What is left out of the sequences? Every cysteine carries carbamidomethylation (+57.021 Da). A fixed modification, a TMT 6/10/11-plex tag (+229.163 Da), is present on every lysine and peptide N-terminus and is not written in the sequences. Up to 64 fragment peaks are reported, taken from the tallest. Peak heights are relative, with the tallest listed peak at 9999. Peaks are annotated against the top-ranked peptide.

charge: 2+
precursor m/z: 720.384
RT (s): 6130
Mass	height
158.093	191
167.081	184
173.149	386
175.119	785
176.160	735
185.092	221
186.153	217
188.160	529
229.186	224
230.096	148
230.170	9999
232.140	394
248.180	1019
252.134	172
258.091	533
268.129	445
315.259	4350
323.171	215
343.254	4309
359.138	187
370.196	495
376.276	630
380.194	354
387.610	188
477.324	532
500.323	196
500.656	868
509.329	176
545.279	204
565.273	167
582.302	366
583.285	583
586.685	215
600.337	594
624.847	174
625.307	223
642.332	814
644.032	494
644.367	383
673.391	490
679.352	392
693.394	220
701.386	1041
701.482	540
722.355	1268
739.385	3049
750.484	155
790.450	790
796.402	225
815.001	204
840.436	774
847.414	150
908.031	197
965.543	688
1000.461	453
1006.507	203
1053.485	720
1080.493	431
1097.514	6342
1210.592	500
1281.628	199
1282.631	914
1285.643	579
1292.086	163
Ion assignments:
175.119  y1 +R
232.140  y2 +G
545.279  y6
642.332  y7 +P
739.385  y8 +P
370.196  y8++
840.436  y9 +T
1000.461  y10 +C
1097.514  y11 +P
343.254  b1 +L
600.337  b3 +PC
701.386  b4 +T
158.093  y1-NH3
625.307  y7-NH3
722.355  y8-NH3
1080.493  y11-NH3
315.259  a1
673.391  a4
230.096  PC-CO internal
252.134  PPG internal
258.091  PC internal
323.171  PPGA internal
359.138  PCT internal
380.194  PPGAG internal
230.170  intact tag
Peptide: LPCTPPGAGQGR (prob. 99%)
Modified residues: only the fixed ones | Share of listed intensity explained: 71% | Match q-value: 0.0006 | Source protein: Matrix-remodeling-associated protein 5 (MXRA5, Q9NR99) | Precursor neutral mass: 1438.753 Da | Residues whose order the peaks leave open: G7-Q10

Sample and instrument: Biological source: Homo sapiens. The sample: material: lung tissue; clinical group: never-smoker lung adenocarcinoma without EGFR or ALK alteration; extract: tryptic peptides, high-pH reversed-phase fraction, global proteome; fraction: 3. Peptides were produced with trypsin as the protease. Which instrument and fragmentation? Q Exactive and HCD.